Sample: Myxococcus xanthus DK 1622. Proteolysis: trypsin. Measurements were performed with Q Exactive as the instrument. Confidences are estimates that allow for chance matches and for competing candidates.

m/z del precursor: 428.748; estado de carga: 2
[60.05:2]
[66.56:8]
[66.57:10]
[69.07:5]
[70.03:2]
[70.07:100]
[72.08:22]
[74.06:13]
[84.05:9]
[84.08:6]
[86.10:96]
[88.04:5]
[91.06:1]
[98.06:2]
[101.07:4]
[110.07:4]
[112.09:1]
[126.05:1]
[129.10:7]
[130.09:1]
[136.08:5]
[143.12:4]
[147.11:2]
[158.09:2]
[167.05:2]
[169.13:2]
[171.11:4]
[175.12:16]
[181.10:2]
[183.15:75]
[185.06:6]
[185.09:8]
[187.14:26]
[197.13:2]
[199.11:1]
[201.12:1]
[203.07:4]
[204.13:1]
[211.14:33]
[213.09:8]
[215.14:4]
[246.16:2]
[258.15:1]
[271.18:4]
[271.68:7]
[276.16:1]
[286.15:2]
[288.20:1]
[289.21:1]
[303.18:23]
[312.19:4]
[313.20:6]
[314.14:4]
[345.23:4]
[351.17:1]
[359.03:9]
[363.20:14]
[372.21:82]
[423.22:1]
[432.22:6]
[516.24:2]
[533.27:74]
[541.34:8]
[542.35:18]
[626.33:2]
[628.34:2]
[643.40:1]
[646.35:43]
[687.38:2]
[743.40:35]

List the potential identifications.
IPITEQR
Chance of being right: 0.99
Close rivals: none in contention

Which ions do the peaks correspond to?
70.07 [Imm-P] | 74.06 [Imm-T] | 84.05 [Imm-E-18] | 86.10 [Imm-L/I] | 101.07 [Imm-Q] | 112.09 [Imm-R-17] | 158.09 [y1-17] | 175.12 [y1] | 183.15 [a2] | 187.14 [int IT-28] | 197.13 [int IT-18] | 211.14 [b2] | 215.14 [int IT] | 286.15 [y2-17] | 303.18 [y2] | 312.19 [int PIT] | 363.20 [y6-18^2] | 372.21 [y6^2] | 432.22 [y3] | 516.24 [y4-17] | 533.27 [y4] | 628.34 [y5-18] | 646.35 [y5] | 743.40 [y6]

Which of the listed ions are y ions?
y1, y2, y3, y4, y5 and y6.

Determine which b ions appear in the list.
b2.

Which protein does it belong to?
Cyclic nucleotide-binding domain protein (MXAN_6249, Q1CYZ5), residues 386 to 392.